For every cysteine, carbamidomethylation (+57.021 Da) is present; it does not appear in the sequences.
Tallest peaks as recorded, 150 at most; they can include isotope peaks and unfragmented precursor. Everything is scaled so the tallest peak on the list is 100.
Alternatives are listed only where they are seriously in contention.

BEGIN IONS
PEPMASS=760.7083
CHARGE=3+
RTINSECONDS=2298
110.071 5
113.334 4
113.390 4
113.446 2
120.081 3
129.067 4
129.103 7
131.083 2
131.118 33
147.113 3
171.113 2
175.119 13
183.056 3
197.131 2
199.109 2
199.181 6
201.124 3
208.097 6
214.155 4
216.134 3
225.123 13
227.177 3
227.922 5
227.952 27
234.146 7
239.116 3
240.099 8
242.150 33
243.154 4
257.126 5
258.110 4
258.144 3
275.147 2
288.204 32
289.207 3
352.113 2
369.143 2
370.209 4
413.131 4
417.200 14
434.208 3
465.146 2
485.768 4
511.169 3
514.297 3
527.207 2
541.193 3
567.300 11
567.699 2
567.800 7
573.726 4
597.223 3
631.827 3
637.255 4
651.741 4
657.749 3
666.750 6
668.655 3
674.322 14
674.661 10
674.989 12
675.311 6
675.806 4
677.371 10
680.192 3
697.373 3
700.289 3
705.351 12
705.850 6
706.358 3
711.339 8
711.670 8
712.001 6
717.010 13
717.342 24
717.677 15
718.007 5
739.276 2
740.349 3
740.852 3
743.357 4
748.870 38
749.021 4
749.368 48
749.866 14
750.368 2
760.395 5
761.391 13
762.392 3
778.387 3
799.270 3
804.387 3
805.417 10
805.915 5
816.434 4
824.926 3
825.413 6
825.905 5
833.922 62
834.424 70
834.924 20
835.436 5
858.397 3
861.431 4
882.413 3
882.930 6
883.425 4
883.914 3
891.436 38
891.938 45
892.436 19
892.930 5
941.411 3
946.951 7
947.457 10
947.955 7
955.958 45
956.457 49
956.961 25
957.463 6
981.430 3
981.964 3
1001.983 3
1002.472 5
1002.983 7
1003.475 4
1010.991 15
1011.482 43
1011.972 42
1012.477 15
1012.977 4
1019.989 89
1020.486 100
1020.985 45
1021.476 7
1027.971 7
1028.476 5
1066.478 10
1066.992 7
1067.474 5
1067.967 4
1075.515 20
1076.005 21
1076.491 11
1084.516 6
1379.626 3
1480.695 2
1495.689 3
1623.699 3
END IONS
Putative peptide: LQQEDGISFEYHRYPELR, probability 99%
Mods: none
Calculated mass: 2279.0971 Da
Intensity explained: 65%
Precursor neutral mass: 2279.103 Da
Labelled peaks: immonium H = 110.07, immonium F = 120.08, int. GI = 171.11, y1 = 175.12, int. IS = 201.12, a2 = 214.16, b2-NH3 = 225.12, int. QE-H2O = 240.10, b2 = 242.15, b2 M+1 = 243.15, int. QQ = 257.13, int. QE = 258.11, int. GIS = 258.14, y2 = 288.20, y2 M+1 = 289.21, b3 = 370.21, y7(2+) = 485.77, y4 = 514.30, y8(2+) = 567.30, y8(2+) M+1 = 567.80, y9(2+) = 631.83, y5 = 677.37, y10(2+) = 705.35, y10(2+) M+1 = 705.85, y10(2+) M+2 = 706.36, y11-NH3(2+) = 740.35, y11-NH3(2+) M+1 = 740.85, y11(2+) = 748.87, y11(2+) M+1 = 749.37, y11(2+) M+2 = 749.87, y11(2+) M+3 = 750.37, y12(2+) = 805.42, y12(2+) M+1 = 805.92, y6-NH3 = 816.43, y13-H2O(2+) = 824.93, y13-NH3(2+) = 825.41, y13(2+) = 833.92, y13(2+) M+1 = 834.42, y13(2+) M+2 = 834.92, y14-NH3(2+) = 882.93, y14-NH3(2+) M+1 = 883.43, b14(2+) = 883.91, y14(2+) = 891.44, y14(2+) M+1 = 891.94, y14(2+) M+2 = 892.44, y15-H2O(2+) = 946.95, y15-NH3(2+) = 947.46, y15-NH3(2+) M+1 = 947.96, y15(2+) = 955.96, y15(2+) M+1 = 956.46, y15(2+) M+2 = 956.96, y15(2+) M+3 = 957.46, y16-H2O(2+) = 1010.99, y16-NH3(2+) = 1011.48, y16(2+) = 1019.99, y16(2+) M+1 = 1020.49, y16(2+) M+2 = 1020.99, y17-NH3(2+) = 1075.52

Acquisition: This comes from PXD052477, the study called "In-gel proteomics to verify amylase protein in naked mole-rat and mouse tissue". The study covers Mus musculus and Heterocephalus glaber. The study asks how naked mole-rat hearts handle glycogen under anoxia and whether amylase protein is present in naked mole-rat and mouse organs. Heart, liver and brain homogenates from both species were separated by SDS-PAGE, and bands in the expected amylase size ranges were excised and analysed by proteomics to verify amylase. Sample details: extract: in-gel tryptic digest. Proteins were cut into peptides with trypsin. The spectra come from Orbitrap Exploris 480, and fragmentation was by HCD.